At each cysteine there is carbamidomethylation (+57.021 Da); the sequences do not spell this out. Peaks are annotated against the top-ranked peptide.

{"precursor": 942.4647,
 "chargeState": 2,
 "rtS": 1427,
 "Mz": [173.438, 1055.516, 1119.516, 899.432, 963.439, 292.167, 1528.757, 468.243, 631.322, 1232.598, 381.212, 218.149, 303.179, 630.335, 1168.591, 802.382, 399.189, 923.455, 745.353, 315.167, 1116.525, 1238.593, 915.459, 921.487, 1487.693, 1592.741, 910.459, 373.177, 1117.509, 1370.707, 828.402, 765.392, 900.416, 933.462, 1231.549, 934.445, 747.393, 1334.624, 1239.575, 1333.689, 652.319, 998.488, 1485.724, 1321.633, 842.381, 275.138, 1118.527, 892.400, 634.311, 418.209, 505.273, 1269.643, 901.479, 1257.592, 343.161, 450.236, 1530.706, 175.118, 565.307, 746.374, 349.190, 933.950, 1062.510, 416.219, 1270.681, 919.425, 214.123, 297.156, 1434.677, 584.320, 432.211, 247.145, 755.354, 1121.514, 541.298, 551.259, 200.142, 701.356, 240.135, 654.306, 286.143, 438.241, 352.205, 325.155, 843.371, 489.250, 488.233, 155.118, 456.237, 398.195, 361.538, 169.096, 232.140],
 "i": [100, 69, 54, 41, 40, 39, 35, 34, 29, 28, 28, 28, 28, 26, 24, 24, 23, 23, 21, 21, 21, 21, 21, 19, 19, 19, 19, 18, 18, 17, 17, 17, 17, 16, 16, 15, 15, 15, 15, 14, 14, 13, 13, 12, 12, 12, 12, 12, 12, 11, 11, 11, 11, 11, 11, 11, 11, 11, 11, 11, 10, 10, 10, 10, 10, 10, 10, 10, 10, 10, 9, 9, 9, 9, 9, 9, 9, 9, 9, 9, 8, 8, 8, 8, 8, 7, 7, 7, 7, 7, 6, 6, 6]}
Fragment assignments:
y2	218.15
b2-17	275.14
b2	292.17
b3	349.19
y3	381.21
b4	450.24
y4	468.24
y10-18^2	551.26
b6-18	634.31
b6	652.32
y6	745.35
b7-18	747.39
y7	892.40
y8-64	899.43
precursor-64^2	910.46
b9	921.49
precursor-18^2	933.46
precursor-17^2	933.95
precursor-17^2 isotope	934.45
y8	963.44
y10-64	1055.52
y9	1062.51
y10	1119.52
y11	1232.60
y12-64	1269.64
y13	1434.68
b14-18	1485.72
y15-64	1528.76
y15	1592.74
Putative peptide: YKGTTTLGVAM(+15.99)NYSYAK (0.99)
Elemental formula: C84H130N20O27S | Precursor error: +0.7 ppm | Explained intensity: 41% | Bonds covered: 12 of 16 | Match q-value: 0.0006 | From protein: Autotransporter beta-domain protein (HMPREF0397_2106, D5RFX1) | Protein positions: 154-170 | Measured neutral mass: 1882.915 Da

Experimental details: The biological material was derived from Fusobacterium nucleatum subsp. nucleatum ATCC 23726. Peptides were generated by digestion with trypsin. Run on Orbitrap Fusion, fragmented with HCD.